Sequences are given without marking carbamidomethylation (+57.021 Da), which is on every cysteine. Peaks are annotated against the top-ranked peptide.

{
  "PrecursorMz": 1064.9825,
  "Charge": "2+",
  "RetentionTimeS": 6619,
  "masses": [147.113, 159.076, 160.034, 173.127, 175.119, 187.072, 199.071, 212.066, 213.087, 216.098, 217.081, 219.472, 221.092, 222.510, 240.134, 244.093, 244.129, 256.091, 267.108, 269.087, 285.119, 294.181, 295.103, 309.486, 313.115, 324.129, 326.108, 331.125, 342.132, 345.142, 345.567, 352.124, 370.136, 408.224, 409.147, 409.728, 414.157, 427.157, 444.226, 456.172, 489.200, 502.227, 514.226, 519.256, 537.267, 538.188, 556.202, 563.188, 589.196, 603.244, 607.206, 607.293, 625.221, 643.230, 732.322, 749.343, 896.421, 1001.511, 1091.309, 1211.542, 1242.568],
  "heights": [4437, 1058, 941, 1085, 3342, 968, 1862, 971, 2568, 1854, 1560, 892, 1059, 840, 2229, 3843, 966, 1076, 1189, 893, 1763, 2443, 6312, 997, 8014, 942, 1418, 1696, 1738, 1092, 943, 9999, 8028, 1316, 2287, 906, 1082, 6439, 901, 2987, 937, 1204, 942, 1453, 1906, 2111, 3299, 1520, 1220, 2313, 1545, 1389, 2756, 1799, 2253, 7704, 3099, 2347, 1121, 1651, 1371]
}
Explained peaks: y1 +K = 147.113 | y2 +F = 294.181 | y3 +N = 408.224 | y4 +E = 537.267 | y6 +PD = 749.343 | y7 +F = 896.421 | b3 +GN[-17.0265]G = 212.066 | b4 +T = 313.115 | b5 +G = 370.136 | b6 +G = 427.157 | b7 +E = 556.202 | b8 +S = 643.230 | y4-H2O = 519.256 | y6-NH3 = 732.322 | b4-H2O = 295.103 | b5-H2O = 352.124 | b6-H2O = 409.147 | b7-H2O = 538.188 | b8-H2O = 625.221 | a4 = 285.119 | int(GT) = 159.076 | int(GE) = 187.072 | int(ES-H2O) = 199.071 | int(PD) = 213.087 | int(GTG) = 216.098 | int(ES) = 217.081 | int(YG) = 221.092 | int(EN) = 244.093 | int(N[-17.0265]GT) = 256.091 | int(GGES) = 331.125 | int(PDE) = 342.132 | int(TGGE) = 345.142 | int(PDEN) = 456.172 | int(FPDE) = 489.200 | int(PDENF) = 603.244
Interpretation: GN[-17.0265]GTGGESIYGEKFPDENFK - moderate
Neutral mass: 2127.950 Da

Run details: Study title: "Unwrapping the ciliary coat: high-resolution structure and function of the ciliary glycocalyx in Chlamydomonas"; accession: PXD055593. The sample was taken from Chlamydomonas reinhardtii. Recorded for this sample: strain: M32; genotype: wild type; material: isolated cilia. The protein sample was treated with trypsin for digestion. Instrument = Q Exactive HF; fragmentation = HCD.